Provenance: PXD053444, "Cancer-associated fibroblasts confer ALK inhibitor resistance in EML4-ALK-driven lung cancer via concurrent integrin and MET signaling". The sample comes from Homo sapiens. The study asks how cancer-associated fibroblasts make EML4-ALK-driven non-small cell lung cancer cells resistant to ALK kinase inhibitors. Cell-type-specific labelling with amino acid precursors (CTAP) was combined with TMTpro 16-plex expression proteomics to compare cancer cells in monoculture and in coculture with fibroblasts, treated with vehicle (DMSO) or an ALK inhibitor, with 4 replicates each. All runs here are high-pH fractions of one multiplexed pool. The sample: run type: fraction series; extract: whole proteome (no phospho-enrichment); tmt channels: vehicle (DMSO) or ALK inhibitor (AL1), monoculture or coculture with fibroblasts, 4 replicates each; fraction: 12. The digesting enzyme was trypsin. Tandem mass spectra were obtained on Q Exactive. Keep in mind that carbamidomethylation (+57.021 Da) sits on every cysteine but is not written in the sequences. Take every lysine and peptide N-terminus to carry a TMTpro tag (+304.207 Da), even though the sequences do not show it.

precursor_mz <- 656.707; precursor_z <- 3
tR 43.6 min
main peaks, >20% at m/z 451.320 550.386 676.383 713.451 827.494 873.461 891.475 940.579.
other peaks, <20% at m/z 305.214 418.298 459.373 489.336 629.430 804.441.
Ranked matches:
1. ELEQSHINYVK [98%]
PTMs: only the fixed ones; Elemental formula: C76[13C]14H144N18[15N]4O26; Calculated monoisotopic mass: 1967.0973 Da; Bond coverage: 8 of 10; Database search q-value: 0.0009; Organism: Homo sapiens; Measured neutral mass: 1967.099 Da; Order not shown by the fragments: E1-E3
Peak annotations:
- 305.214: whole tag
- 451.320: y1
- 550.386: y2
- 676.383: b3
- 713.451: y3
- 804.441: b4
- 827.494: y4
- 873.461: b5-H2O
- 891.475: b5
- 940.579: y5